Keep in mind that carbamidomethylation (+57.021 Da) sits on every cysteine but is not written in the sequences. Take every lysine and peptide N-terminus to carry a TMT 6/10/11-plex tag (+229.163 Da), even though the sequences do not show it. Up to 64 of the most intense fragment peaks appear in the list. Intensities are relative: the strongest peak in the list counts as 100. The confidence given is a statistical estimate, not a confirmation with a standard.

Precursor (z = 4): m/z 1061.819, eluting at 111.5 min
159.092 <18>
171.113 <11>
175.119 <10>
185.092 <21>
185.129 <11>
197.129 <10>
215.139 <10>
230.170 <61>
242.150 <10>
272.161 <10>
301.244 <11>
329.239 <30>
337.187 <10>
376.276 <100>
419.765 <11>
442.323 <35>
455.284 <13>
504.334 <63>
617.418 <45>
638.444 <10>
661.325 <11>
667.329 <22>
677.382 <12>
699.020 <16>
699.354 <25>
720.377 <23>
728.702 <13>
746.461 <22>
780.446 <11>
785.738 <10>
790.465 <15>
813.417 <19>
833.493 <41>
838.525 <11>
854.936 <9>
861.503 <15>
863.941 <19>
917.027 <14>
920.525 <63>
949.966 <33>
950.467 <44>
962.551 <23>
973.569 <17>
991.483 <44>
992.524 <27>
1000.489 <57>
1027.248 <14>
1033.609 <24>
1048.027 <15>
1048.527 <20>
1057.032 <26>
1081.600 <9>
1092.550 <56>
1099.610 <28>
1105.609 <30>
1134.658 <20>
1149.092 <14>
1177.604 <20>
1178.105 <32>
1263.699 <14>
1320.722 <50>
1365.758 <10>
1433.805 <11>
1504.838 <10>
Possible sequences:
- TFQAIATHPQDWTGDTLALGLTTAAIGETLSSELQK: 0.99
Molecular formula: C183[13C]8H305N45[15N]2O61; Share of listed intensity explained: 75%; Bond coverage: 26 of 35; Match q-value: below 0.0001
Peak annotations: y1 376.276, y6 920.525, y2 504.334, intact tag 230.170, b16++ 1000.489, b18++ 1092.550, y10 1320.722, y3 617.418, b15++ isotope 950.467, b16-H2O++ 991.483, y5 833.493, b15++ 949.966, b20++ isotope 1178.105, b8 1099.610, b17++ 1057.032, y7 1033.609, b11++ 720.377, b7 962.551, y4 746.461, b17-NH3++ 1048.527, b20++ 1177.604, y8 1134.658, b12++ 813.417, b13++ 863.941, imm. W 159.092, b5 790.465, b6 861.503, b17-H2O++ 1048.027, b19++ 1149.092, y9 1263.699, b4 677.382, internal LG 171.113, y11 1433.805, internal AI 185.129, internal TL 215.139, y12 1504.838, internal GLT 272.161, internal LQ 242.150, internal TL-H2O 197.129, b13-H2O++ 854.936, b8-H2O 1081.600

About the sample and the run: Species of origin: Synechococcus elongatus PCC 7942 = FACHB-805. Recorded for this sample: strain: PCC 7942. Proteolytic enzyme: trypsin. For these measurements the instrument was Q Exactive HF.